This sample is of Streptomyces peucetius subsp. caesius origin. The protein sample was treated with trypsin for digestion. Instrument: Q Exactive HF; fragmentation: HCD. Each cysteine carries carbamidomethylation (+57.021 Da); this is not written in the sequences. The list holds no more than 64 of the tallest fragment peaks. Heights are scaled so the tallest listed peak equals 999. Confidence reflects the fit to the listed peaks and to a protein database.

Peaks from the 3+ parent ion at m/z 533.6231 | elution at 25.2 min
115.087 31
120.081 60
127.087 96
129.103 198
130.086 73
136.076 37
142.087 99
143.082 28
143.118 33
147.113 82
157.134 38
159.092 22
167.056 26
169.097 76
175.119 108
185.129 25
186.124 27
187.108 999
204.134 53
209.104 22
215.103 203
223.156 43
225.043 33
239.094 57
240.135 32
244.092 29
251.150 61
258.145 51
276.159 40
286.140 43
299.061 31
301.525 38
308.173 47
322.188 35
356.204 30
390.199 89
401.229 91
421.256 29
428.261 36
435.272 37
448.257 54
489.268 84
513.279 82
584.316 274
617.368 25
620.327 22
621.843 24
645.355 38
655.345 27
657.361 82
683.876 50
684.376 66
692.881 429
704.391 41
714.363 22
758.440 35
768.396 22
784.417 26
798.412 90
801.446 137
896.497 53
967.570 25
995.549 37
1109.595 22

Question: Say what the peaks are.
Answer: 147.113 y1 +K, 276.159 y2 +E, 390.199 y3 +N, 489.268 y4 +V, 617.368 y5 +K, 704.391 y6 +S, 801.446 y7 +P, 401.229 y7^2+, 621.843 y11^2+, 657.361 y12^2+ +A, 692.881 y13^2+ +A, 215.103 b2 +DV, 286.140 b3 +A, 798.412 b8, 129.103 y1-H2O, 130.086 y1-NH3, 784.417 y7-NH3, 683.876 y13-H2O^2+, 684.376 y13-NH3^2+, 187.108 a2, 258.145 a3, 115.087 internal-AA-CO, 143.082 internal-AA, 244.092 internal-NE, 356.204 internal-AAGR, 655.345 internal-PSKVNE

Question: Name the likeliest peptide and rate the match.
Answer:
1. DVAAGRLDPSKVNEK (99%)

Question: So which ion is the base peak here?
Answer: The ion observed at m/z 187.108 is a2. It represents the first 2 residues (DV), charge 1+, minus CO.

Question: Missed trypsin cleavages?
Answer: Missed sites: 2, after R6 and K11.